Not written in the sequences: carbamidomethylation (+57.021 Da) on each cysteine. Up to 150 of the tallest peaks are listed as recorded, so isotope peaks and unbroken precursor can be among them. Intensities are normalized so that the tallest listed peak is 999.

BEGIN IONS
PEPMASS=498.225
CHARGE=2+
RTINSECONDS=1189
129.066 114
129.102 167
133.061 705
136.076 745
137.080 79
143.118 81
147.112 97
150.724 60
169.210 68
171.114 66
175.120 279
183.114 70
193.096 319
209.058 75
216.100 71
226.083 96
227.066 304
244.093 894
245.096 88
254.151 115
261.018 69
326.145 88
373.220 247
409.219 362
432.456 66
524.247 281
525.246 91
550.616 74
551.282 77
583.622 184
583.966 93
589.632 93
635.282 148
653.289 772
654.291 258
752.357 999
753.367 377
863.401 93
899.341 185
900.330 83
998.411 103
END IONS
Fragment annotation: 175.120 y1 +R, 409.219 y3 +YA, 524.247 y4 +D, 653.289 y5 +E, 752.357 y6 +V, 244.093 b2 +DQ, 635.282 y5-18, 226.083 b2-18, 227.066 b2-17, 216.100 a2, 136.076 immonium Y, 137.080 immonium Y isotope, 245.096 b2 isotope, 525.246 y4 isotope, 654.291 y5 isotope, 753.367 y6 isotope
Peptide call: DQVEDYAR, probability 99%
Mods: none; Molecular formula: C41H62N12O17; Calculated monoisotopic mass: 994.4356 Da; Cleavages seen: 5 of 7; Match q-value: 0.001; Organism: Escherichia coli; Observed mass: 994.435 Da

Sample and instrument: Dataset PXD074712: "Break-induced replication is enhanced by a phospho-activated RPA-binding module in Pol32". Species listed for the study: Escherichia coli and Saccharomyces cerevisiae. Experimental condition: material: recombinant Trx-Pol32 RBM (aa 248-264) fusion protein expressed in E. coli; treatment: in vitro kinase reaction with TAP-tagged Cdc5. The enzyme used for digestion was trypsin. MS/MS on Orbitrap Exploris 480, fragmentation by HCD.